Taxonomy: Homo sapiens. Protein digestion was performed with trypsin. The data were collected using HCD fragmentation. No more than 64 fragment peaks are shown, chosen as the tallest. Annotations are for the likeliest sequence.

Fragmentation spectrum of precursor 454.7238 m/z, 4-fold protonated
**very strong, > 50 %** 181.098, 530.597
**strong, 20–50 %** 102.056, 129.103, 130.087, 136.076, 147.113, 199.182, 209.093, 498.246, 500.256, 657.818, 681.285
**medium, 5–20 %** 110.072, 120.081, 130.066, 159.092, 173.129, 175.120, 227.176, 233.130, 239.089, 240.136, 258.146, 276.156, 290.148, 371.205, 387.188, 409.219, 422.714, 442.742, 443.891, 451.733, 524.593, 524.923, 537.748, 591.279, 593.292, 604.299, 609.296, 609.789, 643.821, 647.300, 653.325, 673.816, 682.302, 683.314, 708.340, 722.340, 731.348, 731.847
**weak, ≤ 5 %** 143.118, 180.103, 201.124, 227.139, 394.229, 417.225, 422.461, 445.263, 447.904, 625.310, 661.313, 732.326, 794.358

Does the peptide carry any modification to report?
The answer is no.

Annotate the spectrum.
y1 +K 147.113 | y2 +E 276.156 | y4 +WE 591.279 | y8^2+ 537.748 | y10^3+ +RV 443.891 | y11^3+ +Y 498.246 | y12^3+ +P 530.597 | y13^4+ +P 422.461 | y1-H2O 129.103 | y1-NH3 130.087 | y2-H2O 258.146 | y3-H2O 387.188 | b2-H2O 209.093 | b5-H2O 625.310 | b10-H2O^2+ 604.299 | a1 102.056 | int PYR 417.225 | Imm-Y 136.076 | Imm-W 159.092 | y13^4+ iso1 422.714

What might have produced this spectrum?
EPPYRVPRDDWEEK
Confidence in the match: 99%
Could also be: none